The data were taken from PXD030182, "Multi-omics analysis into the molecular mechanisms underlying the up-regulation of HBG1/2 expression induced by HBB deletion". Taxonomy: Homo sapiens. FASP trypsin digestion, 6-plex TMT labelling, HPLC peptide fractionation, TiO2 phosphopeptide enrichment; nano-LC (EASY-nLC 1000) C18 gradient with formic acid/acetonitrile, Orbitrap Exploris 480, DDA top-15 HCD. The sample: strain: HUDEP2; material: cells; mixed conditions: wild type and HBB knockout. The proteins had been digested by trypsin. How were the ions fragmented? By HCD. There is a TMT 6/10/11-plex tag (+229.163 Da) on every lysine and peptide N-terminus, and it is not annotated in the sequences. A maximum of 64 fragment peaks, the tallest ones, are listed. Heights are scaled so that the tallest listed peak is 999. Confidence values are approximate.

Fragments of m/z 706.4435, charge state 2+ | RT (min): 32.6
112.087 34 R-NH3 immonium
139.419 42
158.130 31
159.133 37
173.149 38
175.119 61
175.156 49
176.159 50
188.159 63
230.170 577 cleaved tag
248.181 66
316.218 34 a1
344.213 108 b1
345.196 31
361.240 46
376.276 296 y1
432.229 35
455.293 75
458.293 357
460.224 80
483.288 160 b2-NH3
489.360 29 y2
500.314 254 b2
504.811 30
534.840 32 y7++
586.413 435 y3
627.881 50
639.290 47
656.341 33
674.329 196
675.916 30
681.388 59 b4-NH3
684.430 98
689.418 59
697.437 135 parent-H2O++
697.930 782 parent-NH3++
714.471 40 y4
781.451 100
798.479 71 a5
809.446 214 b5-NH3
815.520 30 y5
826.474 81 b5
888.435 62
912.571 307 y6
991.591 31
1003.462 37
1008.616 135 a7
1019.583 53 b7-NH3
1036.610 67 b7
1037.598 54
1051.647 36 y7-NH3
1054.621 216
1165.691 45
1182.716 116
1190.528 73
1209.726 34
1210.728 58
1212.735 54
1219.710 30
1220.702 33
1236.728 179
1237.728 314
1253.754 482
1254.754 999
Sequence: NRPTQPLK
Probability: 99%
PTMs: only the fixed ones
Elemental formula: C57[13C]8H112N16[15N]2O16
Calculated mass: 1410.8713 Da
Precursor mass error: +0.8 ppm
Share of listed intensity explained: 47%
Cleavages seen: 7 of 7
From protein: Carbonic anhydrase 1 (CA1, P00915)
Position in protein: 246-253
Observed mass: 1410.872 Da
Residues the ladder does not order: none